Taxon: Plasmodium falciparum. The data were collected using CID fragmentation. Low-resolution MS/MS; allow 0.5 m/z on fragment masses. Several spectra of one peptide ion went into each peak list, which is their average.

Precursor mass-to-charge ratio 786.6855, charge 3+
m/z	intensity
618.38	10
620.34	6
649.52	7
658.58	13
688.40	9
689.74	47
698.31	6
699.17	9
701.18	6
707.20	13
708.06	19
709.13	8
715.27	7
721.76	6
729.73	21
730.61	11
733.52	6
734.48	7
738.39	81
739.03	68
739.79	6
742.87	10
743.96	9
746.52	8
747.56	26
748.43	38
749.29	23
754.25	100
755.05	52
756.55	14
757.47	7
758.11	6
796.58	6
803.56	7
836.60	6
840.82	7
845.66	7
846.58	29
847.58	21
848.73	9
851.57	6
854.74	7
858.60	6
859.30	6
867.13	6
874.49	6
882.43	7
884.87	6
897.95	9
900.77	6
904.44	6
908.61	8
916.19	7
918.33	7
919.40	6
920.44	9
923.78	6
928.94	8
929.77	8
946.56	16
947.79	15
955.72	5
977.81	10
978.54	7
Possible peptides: {"KTMDEEIVDQGS[+79.9663]VVENVEEK": 0.85, "something unlisted": 0.15}
Modified residues: phosphorylation on S12; Calculated monoisotopic mass: 2357.0346 Da; Explained intensity: 23%; Order taken from the database: K1-E6, D9-V13, N16-V17, E18-K20
Matched peaks:
m/z 618.38: y5
m/z 734.48: b6
m/z 747.56: y6
m/z 754.25: precursor-H3PO4 3+
m/z 756.55: y13 2+
m/z 846.58: y7
m/z 946.56: b8
m/z 977.81: b17 2+